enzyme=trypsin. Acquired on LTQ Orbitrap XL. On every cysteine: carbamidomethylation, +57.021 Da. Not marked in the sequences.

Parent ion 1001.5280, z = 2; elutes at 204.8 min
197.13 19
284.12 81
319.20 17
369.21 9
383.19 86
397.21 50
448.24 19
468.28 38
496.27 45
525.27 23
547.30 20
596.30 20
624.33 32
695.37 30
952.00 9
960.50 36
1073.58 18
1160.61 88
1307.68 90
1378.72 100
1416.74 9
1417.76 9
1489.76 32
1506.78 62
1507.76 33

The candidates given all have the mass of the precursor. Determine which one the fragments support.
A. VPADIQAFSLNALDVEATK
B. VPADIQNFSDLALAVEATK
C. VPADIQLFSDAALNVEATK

It is A, VPADIQAFSLNALDVEATK.

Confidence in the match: 99%
Peak annotations: 197.13: b2 | 284.12: internal-PAD | 319.20: y3 | 383.19: b4 | 397.21: internal-PADI | 448.24: y4 | 468.28: a5 | 496.27: b5 | 525.27: internal-PADIQ | 547.30: y5 | 596.30: internal-PADIQA | 624.33: b6 | 695.37: b7 | 952.00: y18++ | 960.50: y9 | 1073.58: y10 | 1160.61: y11 | 1307.68: y12 | 1378.72: y13 | 1489.76: y14-NH3 | 1506.78: y14